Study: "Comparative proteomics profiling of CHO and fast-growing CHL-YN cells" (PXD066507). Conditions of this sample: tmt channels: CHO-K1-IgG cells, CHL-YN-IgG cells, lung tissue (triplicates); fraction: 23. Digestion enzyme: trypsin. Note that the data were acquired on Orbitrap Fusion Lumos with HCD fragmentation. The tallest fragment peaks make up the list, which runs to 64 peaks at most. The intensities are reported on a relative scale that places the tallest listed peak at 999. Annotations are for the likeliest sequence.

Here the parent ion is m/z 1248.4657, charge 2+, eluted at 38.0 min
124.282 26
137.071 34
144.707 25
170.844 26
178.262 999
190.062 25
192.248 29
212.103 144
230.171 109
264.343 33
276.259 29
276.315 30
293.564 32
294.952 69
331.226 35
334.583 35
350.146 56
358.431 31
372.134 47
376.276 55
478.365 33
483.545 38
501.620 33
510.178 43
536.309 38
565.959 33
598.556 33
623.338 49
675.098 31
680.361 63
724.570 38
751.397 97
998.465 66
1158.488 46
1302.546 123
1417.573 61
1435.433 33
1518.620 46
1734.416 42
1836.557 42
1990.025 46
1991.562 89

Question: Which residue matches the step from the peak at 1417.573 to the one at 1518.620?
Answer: The residue mass of threonine (T) is 101.048, which matches the gap of 101.047.

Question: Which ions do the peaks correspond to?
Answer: 230.171 = whole tag, 372.134 = int PNC(+57.02), 376.276 = y(1)+, 536.309 = y(2)+, 623.338 = y(3)+, 680.361 = y(4)+, 751.397 = y(5)+, 998.465 = y(7)+, 1158.488 = y(8)+, 1302.546 = y(10)+, 1417.573 = y(11)+, 1518.620 = y(12)+

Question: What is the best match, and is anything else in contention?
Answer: (+42.01)-MDPNC(+57.02)SC(+57.02)ATDGSC(+57.02)SC(+57.02)AGSC(+57.02)K(+229.16) (secure, 99%)

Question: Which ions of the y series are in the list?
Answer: y1, y2, y3, y4, y5, y7, y8, y10, y11 and y12.